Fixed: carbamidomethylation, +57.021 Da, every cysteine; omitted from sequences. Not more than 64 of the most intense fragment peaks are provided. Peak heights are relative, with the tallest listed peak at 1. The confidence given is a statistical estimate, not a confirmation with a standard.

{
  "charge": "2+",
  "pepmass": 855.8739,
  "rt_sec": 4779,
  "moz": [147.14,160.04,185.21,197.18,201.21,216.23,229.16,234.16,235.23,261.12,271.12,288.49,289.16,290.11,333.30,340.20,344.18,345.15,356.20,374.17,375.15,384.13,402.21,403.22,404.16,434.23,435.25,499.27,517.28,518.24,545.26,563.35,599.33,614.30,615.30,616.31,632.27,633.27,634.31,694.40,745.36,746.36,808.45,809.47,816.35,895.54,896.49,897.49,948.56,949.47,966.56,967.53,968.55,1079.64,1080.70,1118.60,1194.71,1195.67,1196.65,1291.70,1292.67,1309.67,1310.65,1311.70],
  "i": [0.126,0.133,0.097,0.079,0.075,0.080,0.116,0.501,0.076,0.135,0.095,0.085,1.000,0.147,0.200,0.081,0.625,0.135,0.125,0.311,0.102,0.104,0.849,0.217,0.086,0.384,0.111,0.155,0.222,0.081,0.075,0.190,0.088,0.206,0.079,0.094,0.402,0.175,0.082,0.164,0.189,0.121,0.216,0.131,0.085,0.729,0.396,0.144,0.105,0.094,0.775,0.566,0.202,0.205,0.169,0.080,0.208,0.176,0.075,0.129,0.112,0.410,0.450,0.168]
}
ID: (fo)-MEIDDLASNMETVSK (prob. 0.80); alternatively anything else (prob. 0.20)
Ions assigned: 147.14 y(1); 160.04 b(1); 216.23 y(2)-H2O; 234.16 y(2); 261.12 a(2); 271.12 b(2)-H2O; 289.16 b(2); 333.30 y(3); 374.17 a(3); 402.21 b(3); 403.22 b(3) 13C; 434.23 y(4); 435.25 y(4) 13C; 499.27 b(4)-H2O; 517.28 b(4); 518.24 b(4) 13C; 545.26 y(5)-H2O; 563.35 y(5); 614.30 b(5)-H2O; 632.27 b(5); 633.27 b(5) 13C; 694.40 y(6); 745.36 b(6); 808.45 y(7); 809.47 y(7) 13C; 816.35 b(7); 895.54 y(8); 896.49 y(8) 13C; 948.56 y(9)-H2O; 966.56 y(9); 967.53 y(9) 13C; 1079.64 y(10); 1080.70 y(10) 13C; 1194.71 y(11); 1195.67 y(11) 13C; 1291.70 y(12)-H2O; 1309.67 y(12)

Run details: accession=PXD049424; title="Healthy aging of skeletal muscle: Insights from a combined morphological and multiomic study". The sample material stems from Homo sapiens. Protease used: trypsin. Peptides were fragmented with HCD and the spectra were recorded on Orbitrap Fusion Lumos. Fragment tolerance: 0.5 m/z.